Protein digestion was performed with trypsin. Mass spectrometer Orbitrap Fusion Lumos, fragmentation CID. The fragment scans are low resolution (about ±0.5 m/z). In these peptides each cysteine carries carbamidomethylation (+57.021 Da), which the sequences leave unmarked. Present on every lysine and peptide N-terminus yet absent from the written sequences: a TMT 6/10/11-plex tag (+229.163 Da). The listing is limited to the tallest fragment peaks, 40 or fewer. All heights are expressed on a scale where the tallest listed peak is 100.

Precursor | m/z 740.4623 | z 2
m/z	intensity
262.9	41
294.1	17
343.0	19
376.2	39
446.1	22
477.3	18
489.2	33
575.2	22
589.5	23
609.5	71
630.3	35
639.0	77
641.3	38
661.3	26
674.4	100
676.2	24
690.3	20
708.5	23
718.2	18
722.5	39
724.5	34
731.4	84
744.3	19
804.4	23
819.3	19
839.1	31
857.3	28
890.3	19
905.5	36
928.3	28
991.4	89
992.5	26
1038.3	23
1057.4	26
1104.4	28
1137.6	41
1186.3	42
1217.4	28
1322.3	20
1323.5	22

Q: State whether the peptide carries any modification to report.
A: No, nothing to report.

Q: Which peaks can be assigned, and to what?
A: 376.2 [y1 +K], 477.3 [y2 +T], 661.3 [y4 +AI], 446.1 [y6^2 +TE], 1137.6 [y8 +VF], 343.0 [b1 +I], 589.5 [b3 +VF], 690.3 [b4 +T], 819.3 [b5 +E], 890.3 [b6 +A], 731.4 [prec-H2O^2]

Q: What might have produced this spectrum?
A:
  IVFTEAITK: firm

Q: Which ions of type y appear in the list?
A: y1, y2, y4, y6 and y8.

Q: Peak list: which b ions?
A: b1, b3, b4, b5 and b6.

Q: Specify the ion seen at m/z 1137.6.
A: m/z 1137.6 is assigned as y8, that is, the last 8 residues (VFTEAITK), charge 1+.

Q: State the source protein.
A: Sodium-dependent neutral amino acid transporter B(0)AT1 (Slc6a19, Q9D687), residues 401 to 409.